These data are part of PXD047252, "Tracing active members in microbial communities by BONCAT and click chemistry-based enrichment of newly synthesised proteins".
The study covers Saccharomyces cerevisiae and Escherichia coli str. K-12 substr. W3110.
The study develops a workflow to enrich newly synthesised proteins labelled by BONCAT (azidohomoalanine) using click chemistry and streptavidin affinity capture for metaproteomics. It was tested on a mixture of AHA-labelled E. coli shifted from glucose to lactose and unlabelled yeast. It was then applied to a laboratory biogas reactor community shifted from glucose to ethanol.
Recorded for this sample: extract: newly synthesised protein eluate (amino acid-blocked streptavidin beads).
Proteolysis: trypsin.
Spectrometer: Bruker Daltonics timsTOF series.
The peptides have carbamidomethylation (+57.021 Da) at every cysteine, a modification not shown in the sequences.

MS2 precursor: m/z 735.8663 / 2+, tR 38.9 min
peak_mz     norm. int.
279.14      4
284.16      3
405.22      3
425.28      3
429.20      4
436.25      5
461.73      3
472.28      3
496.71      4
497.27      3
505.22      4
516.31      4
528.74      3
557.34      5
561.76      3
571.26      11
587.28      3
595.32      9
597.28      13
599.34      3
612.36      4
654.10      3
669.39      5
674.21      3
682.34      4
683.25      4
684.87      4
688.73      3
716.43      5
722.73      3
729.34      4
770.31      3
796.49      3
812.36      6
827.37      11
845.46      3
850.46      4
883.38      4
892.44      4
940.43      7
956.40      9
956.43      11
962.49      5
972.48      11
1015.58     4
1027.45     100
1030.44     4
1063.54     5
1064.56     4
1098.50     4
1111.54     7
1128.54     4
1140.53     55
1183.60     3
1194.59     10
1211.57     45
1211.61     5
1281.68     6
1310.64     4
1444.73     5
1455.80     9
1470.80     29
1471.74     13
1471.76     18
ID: SGIAHTMEEALAVAA - about even, 60%; alternatively another sequence or form - about even, 40%
Measured neutral mass: 1469.718 Da
Peaks accounted for: 827.37 is b8, 1027.45 is b10, 1140.53 is b11, 1211.57 is b12, 1310.64 is b13, 505.22 is b10-H2O^2, 561.76 is b11-H2O^2, 597.28 is b12-H2O^2, 682.34 is b14-H2O^2